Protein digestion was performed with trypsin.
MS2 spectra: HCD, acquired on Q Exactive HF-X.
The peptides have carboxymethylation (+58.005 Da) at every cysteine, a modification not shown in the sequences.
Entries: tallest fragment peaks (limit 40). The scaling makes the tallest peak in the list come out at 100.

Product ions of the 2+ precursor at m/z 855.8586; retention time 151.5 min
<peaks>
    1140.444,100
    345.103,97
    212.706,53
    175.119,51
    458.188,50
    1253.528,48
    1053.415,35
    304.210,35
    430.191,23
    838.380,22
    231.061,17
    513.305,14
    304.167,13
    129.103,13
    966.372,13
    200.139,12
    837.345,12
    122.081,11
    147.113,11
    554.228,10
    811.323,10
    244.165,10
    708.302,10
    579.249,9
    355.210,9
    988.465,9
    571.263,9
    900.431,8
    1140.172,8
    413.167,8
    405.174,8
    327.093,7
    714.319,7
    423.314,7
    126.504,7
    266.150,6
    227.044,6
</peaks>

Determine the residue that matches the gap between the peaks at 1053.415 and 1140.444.
Spacing 87.029 -> serine (S), residue mass 87.032.

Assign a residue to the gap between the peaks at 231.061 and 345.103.
Gap 114.042: asparagine (N), residue mass 114.043.

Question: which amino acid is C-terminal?
Residue: arginine (R).

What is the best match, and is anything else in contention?
DDNLLSSEEECKDR, probability 99%

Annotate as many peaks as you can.
175.119 y1, 231.061 b2, 327.093 b3-H2O, 345.103 b3, 430.191 a4, 458.188 b4, 579.249 y4, 708.302 y5, 837.345 y6, 966.372 y7, 1053.415 y8, 1140.444 y9, 1253.528 y10

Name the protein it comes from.
Emerin (Predicted) (EMD, B0KWW4, Callithrix jacchus), residues 137 to 150.

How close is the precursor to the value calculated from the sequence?
The m/z should be 855.8598 in theory, so the error is -1.4 ppm.